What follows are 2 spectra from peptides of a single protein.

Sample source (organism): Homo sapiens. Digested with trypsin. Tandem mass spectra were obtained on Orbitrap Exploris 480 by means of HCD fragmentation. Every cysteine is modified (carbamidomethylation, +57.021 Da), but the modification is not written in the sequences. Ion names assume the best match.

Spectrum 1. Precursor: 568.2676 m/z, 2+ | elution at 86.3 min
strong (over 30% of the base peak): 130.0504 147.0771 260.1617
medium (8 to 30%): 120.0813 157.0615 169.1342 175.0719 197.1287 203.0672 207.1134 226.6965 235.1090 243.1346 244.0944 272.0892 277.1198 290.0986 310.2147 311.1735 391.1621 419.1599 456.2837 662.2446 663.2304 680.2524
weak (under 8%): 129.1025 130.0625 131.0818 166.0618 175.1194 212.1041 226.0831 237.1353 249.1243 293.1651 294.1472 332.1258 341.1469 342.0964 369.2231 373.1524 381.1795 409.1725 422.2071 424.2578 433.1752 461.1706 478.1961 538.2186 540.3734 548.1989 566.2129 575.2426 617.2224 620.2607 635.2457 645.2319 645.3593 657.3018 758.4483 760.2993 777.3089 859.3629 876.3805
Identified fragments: y1 = 147.08, y2 = 260.16, y4 = 456.28, b2 = 203.07, b3 = 290.10, b5 = 566.21, b6 = 680.25, b7 = 777.31, b8 = 876.38, y1-NH3 = 130.05, y2-NH3 = 243.13, b3-H2O = 272.09, b4-H2O = 419.16, b5-H2O = 548.20, b6-H2O = 662.24, b6-NH3 = 663.23, a2 = 175.07, a5 = 538.22, internal-PV-CO = 169.13, internal-PV = 197.13, internal-SF-CO = 207.11, internal-NP = 212.10, internal-EN-H2O = 226.08, internal-SF = 235.11, internal-EN = 244.09, internal-FE-CO = 249.12, internal-FE = 277.12, internal-PVL = 310.21, internal-NPV = 311.17, internal-ENP = 341.15, internal-FEN-H2O = 373.15, internal-FEN = 391.16, internal-NPVL = 424.26, internal-SFEN = 478.20, F immonium = 120.08
Candidate: SDSFENPVLQ, probability 99%

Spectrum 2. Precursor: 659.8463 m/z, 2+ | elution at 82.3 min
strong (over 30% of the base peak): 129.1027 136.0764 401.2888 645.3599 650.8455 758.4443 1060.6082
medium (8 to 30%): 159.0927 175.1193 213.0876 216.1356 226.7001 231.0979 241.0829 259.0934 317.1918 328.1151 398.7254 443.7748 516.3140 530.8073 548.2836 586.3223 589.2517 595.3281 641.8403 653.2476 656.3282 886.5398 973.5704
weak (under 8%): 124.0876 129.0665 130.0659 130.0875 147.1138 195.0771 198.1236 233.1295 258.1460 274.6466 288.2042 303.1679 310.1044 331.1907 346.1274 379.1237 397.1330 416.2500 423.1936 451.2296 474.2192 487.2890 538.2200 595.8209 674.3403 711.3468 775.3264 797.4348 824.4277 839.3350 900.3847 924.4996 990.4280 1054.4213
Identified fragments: y1 = 175.12, y2 = 288.20, y3 = 401.29, y4 = 516.31, y5 = 645.36, y6 = 758.44, y7 = 886.54, y7++ = 443.77, y8 = 973.57, y8++ = 487.29, y9 = 1060.61, y9++ = 530.81, y10++ = 595.33, b2 = 259.09, b3 = 346.13, b6 = 674.34, y10-H2O++ = 586.32, b2-H2O = 241.08, b3-H2O = 328.12, b6-H2O = 656.33, a2 = 231.10, parent-H2O++ = 650.85, internal-SK-H2O = 198.12, internal-SK = 216.14, internal-SSK = 303.17, internal-SSKL = 416.25
Candidate: EESSKLEDLLR, probability 99%

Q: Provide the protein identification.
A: X-ray repair cross-complementing protein 6 (XRCC6, P12956).

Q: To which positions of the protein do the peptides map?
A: EESSKLEDLLR (234-244), SDSFENPVLQ (475-484).

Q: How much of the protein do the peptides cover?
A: The sequence coverage is 21 of 609 residues, equal to 3%.